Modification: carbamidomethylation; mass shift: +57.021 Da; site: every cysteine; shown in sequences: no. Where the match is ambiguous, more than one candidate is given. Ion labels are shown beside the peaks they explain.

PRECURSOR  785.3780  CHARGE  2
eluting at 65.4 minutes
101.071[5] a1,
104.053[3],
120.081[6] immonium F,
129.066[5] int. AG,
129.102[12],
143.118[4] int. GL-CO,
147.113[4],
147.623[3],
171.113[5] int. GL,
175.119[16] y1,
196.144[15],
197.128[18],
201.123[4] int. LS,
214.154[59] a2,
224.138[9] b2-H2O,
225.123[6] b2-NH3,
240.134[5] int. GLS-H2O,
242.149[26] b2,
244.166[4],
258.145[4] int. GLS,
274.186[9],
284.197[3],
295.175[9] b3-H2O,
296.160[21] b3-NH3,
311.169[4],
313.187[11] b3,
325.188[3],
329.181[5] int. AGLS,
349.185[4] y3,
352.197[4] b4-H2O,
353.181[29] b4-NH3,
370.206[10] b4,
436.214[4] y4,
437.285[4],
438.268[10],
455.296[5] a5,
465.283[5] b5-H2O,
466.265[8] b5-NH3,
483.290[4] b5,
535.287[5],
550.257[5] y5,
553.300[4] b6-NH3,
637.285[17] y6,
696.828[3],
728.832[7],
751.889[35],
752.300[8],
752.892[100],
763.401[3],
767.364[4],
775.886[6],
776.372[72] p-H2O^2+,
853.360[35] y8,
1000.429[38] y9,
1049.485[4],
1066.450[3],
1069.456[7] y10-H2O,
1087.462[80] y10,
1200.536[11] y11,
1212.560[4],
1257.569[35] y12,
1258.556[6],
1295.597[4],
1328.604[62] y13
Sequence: QIAGLSFTDSNSSSR (prob. 99%)
Modified residues: none
Molecular formula: C64H104N20O26
Mass error: -1.0 ppm
Intensity explained: 69%
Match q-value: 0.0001
Protein match: BRO1 domain-containing protein (AXG93_3096s1030, A0A176W736)
Position in protein: 719-733
Taxon: Marchantia polymorpha
Precursor neutral mass: 1568.741 Da
Residues whose order the peaks leave open: Q1-I2, T8-D9

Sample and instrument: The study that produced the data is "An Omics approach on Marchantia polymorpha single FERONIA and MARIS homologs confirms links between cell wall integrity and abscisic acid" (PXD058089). The sample under study is from Marchantia polymorpha. Recorded for this sample: run type: fraction series; material: thallus with rhizoids; pooled conditions: Tak-1, Tak-2, Mpfer-1, Mpmri-1; extract: strong cation exchange fractionation; fraction: SCX fraction 7. Enzyme: trypsin. MS instrument: Q Exactive Plus | fragmentation: HCD.